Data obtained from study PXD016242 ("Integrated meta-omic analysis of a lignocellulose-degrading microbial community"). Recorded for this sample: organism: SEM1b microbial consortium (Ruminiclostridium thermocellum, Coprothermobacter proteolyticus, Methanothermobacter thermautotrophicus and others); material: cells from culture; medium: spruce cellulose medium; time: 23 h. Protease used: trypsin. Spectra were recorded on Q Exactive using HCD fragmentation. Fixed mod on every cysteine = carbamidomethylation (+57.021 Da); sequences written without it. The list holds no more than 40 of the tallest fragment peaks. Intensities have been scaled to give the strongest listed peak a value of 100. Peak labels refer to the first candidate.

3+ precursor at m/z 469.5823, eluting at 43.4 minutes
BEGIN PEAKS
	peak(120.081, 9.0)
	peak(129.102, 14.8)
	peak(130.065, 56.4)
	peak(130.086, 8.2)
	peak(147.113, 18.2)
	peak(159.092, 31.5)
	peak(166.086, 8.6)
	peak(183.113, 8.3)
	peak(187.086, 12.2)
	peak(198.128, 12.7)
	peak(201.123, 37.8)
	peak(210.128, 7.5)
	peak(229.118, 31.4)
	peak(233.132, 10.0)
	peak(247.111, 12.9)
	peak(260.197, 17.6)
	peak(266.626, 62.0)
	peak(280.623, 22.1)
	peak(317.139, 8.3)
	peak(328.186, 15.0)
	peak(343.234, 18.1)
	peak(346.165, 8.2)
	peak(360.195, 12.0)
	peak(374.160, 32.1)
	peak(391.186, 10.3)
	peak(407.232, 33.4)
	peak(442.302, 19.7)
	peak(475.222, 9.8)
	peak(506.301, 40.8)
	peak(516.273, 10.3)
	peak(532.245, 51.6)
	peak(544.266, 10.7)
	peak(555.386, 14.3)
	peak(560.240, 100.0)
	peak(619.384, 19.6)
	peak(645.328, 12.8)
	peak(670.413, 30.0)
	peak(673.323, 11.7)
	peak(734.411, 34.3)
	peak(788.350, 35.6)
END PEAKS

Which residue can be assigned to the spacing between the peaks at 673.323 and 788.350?
A gap of 115.027 fits aspartate (D), residue mass 115.027.

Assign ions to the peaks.
y1 +K = 147.113, y2 +I = 260.197, y3 +M[Oxidation] = 407.232, y4 +V = 506.301, y5 +L = 619.384, y6 +D = 734.411, b2 +RC = 317.139, b3 +G = 374.160, b4 +W = 560.240, b4(2+) = 280.623, b5 +L = 673.323, b6 +D = 788.350, y1-H2O = 129.102, y1-NH3 = 130.086, y3-CH4SO = 343.234, y4-CH4SO = 442.302, y5-CH4SO = 555.386, y6-CH4SO = 670.413, a3 = 346.165, a4 = 532.245, a5 = 645.328, LD-CO internal = 201.123, LD internal = 229.118, VM[Oxidation] internal = 247.111, DLV internal = 328.186, LVM[Oxidation] internal = 360.195, DLVM[Oxidation] internal = 475.222, Imm-W = 159.092

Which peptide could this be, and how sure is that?
RCGWLDLVM[Oxidation]IK
Confidence: 99%
Not ruled out: none

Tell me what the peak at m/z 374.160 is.
Peak at m/z 374.160, assigned b3: the first 3 residues (RCG), charge 1+.

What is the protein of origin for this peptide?
Adenylosuccinate synthetase (purA, A3DK09, Acetivibrio thermocellus), residues 305 to 315.

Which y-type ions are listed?
y1, y2, y3, y4, y5 and y6.